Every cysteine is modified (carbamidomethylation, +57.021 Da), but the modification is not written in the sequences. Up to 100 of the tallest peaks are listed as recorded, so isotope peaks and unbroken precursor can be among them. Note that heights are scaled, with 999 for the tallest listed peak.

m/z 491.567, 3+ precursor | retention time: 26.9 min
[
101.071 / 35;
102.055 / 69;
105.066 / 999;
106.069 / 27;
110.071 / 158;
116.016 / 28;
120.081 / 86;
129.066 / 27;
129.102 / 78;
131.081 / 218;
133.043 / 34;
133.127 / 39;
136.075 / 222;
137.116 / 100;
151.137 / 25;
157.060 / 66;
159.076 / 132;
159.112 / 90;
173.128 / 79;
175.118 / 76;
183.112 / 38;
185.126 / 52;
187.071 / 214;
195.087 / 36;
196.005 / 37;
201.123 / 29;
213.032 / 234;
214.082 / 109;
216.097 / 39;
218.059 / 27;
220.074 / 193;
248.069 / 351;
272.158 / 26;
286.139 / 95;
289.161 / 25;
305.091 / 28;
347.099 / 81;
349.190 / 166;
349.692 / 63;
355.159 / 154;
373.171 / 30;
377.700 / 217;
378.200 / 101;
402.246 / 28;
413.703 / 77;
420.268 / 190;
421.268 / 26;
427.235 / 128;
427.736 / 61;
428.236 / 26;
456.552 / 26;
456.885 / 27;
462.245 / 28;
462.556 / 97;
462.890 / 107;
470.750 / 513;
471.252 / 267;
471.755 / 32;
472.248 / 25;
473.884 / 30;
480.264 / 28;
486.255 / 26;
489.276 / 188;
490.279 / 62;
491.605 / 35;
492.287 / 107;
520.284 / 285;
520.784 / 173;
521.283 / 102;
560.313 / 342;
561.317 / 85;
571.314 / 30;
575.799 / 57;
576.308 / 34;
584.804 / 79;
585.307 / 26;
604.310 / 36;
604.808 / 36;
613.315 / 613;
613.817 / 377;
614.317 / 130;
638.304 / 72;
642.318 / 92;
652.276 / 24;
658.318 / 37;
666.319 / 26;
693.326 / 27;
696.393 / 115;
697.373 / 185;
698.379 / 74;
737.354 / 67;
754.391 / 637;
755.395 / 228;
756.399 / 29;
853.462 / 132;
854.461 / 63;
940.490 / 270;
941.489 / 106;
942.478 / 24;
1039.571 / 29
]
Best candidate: SCGEVSVGHASLNR
Assignment confidence: secure
Formula: C58H97N21O22S
Backbone bonds with an ion: 13 of 13
Protein's organism: Homo sapiens
Observed mass: 1471.679 Da
Order not shown by the fragments: none
Marked peaks:
imm E	102.055
imm H	110.071
int. AS-CO	131.081
imm C(cam)	133.043
int. AS	159.076
int. SL-CO	173.128
y(1)	175.118
int. SL-H2O	183.112
int. GE	187.071
int. GH	195.087
int. SL	201.123
int. CG	218.059
a(2)	220.074
b(2)	248.069
int. ASL	272.158
int. GEV	286.139
y(2)	289.161
b(3)	305.091
int. CGE	347.099
y(6)++	349.190
y(6)++ M+1	349.692
int. GEVS	373.171
y(7)++	377.700
y(7)++ M+1	378.200
y(3)	402.246
y(8)++	427.235
y(8)++ M+1	427.736
y(8)++ M+2	428.236
y(13)+++	462.556
y(13)+++ M+1	462.890
y(9)++	470.750
y(9)++ M+1	471.252
y(9)++ M+2	471.755
y(4)-NH3	472.248
y(4)	489.276
y(4) M+1	490.279
y(10)++	520.284
y(10)++ M+1	520.784
y(10)++ M+2	521.283
y(5)	560.313
y(5) M+1	561.317
y(11)-H2O++	575.799
y(11)++	584.804
y(11)++ M+1	585.307
y(12)-H2O++	604.310
y(12)-H2O++ M+1	604.808
y(12)++	613.315
y(12)++ M+1	613.817
y(12)++ M+2	614.317
y(13)++	693.326
y(6)	697.373
y(6) M+1	698.379
y(7)	754.391
y(7) M+1	755.395
y(7) M+2	756.399
y(8)	853.462
y(8) M+1	854.461
y(9)	940.490
y(9) M+1	941.489

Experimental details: Organism: Homo sapiens. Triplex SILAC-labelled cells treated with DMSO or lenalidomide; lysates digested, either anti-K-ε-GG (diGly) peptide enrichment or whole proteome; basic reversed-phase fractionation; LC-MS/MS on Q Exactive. Experimental condition: extract: whole proteome; method: triplex SILAC (light/medium/heavy), basic reversed-phase fractionation, Q Exactive; silac mix: light lenalidomide 1 uM, medium lenalidomide 10 uM, heavy DMSO; fraction: 16. Proteolytic enzyme: trypsin. The fragments were produced by HCD.